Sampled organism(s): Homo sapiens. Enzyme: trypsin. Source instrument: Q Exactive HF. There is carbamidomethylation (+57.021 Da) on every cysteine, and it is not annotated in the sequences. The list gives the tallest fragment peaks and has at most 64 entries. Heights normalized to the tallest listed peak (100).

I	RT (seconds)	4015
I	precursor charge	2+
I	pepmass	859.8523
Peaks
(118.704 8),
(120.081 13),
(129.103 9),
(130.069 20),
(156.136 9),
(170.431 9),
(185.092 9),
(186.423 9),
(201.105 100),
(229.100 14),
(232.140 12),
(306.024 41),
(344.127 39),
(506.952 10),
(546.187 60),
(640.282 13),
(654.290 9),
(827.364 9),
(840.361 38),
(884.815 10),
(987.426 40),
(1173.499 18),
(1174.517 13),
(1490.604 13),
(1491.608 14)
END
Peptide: [+26.0157]-AMDSDWFAENYMGR (high, 90%)
Matched intensity: 69% | Cleavages seen: 7 of 13 | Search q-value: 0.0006 | Protein's organism: Homo sapiens | Neutral mass: 1717.690 Da
Peak assignments: immonium F at 120.08, a2 at 201.11, b2 at 229.10, y2 at 232.14, b3 at 344.13, b5 at 546.19, y5 at 640.28, y7 at 840.36, y8 at 987.43, y9 at 1173.50, y12 at 1490.60, y12 M+1 at 1491.61